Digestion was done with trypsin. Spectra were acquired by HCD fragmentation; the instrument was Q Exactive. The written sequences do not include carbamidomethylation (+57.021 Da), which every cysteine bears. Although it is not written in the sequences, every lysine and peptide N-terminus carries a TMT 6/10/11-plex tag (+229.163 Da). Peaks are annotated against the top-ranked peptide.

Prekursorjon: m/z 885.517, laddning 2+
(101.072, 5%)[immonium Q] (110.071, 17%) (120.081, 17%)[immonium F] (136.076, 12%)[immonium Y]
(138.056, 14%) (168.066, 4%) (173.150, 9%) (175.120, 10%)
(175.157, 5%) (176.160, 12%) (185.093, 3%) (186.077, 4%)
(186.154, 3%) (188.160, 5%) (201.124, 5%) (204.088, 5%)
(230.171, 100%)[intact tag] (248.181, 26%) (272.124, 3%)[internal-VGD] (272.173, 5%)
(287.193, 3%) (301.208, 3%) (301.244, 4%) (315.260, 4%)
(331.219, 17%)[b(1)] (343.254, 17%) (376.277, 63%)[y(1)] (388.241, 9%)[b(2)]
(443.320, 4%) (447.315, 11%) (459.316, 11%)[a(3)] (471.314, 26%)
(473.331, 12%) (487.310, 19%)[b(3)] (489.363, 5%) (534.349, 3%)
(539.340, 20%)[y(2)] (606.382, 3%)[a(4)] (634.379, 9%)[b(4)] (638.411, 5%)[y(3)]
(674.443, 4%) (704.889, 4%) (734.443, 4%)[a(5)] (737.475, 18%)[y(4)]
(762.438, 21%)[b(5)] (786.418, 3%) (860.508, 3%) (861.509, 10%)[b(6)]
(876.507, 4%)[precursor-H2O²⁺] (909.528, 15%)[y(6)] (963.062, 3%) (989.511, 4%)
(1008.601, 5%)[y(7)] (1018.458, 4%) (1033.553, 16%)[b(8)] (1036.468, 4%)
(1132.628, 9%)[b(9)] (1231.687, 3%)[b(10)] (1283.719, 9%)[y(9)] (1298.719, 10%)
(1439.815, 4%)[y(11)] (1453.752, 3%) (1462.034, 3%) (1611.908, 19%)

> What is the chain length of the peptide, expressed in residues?
12 residues long.

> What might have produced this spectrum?
TGVFQVGDVVYK
Conf.: almost certain, 99%

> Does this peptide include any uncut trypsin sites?
None present.

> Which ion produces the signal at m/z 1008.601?
m/z 1008.601: y(7), the last 7 residues (VGDVVYK), charge 1+.

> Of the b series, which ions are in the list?
b1, b2, b3, b4, b5, b6, b8, b9 and b10.